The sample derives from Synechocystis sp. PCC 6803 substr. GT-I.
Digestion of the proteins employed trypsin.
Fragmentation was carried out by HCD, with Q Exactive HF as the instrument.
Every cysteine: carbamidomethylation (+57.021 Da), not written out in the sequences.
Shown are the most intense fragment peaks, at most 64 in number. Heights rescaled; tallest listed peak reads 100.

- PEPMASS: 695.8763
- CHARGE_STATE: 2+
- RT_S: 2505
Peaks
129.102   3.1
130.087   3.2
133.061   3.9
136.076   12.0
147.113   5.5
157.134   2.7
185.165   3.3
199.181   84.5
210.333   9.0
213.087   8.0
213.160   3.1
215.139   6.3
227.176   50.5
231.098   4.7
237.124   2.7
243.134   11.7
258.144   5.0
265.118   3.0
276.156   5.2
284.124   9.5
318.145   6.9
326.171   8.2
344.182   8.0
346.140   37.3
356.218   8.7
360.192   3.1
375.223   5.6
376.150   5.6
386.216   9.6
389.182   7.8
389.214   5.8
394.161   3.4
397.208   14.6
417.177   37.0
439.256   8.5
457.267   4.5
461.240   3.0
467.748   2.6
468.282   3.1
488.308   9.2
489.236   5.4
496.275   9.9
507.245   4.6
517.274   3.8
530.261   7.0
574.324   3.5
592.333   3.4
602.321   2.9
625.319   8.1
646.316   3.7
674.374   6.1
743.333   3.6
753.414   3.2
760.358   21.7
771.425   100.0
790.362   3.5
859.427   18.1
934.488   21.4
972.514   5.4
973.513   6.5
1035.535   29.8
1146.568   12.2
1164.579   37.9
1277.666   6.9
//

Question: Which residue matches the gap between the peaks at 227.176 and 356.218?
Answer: A gap of 129.042 fits glutamate (E), residue mass 129.043.

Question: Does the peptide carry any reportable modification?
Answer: No.

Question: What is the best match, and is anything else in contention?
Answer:
1. ILETYPGELVEK (confidence 99%)

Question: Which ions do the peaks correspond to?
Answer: 771.425 [y7], 199.181 [a2], 227.176 [b2], 1164.579 [y10], 1035.535 [y9], 934.488 [y8], 397.208 [PGEL internal], 1146.568 [y10-H2O], 136.076 [imm(Y)], 243.134 [LE internal], 496.275 [PGELV internal], 386.216 [y7^2], 284.124 [PGE internal], 488.308 [y4], 356.218 [b3], 439.256 [b4-H2O], 326.171 [LET-H2O internal], 625.319 [PGELVE internal], 213.087 [ET-H2O internal], 344.182 [LET internal], 1277.666 [y11], 318.145 [YPG internal], 215.139 [LE-CO internal], 674.374 [y6], 376.150 [ETY-H2O internal], 375.223 [y3], 147.113 [y1], 276.156 [y2], 258.144 [y2-H2O], 231.098 [ET internal], 507.245 [LETY internal], 457.267 [b4], 394.161 [ETY internal], 185.165 [LV-CO internal], 753.414 [y7-H2O], 130.087 [y1-NH3], 129.102 [y1-H2O], 213.160 [LV internal], 265.118 [TY internal], 602.321 [b5-H2O], 237.124 [TY-CO internal], 467.748 [y8^2]

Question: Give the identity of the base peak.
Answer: m/z 771.425 represents y7, namely the last 7 residues (PGELVEK), charge 1+.

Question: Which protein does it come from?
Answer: Small ribosomal subunit protein bS1B (rps1b, P74142), residues 263 to 274.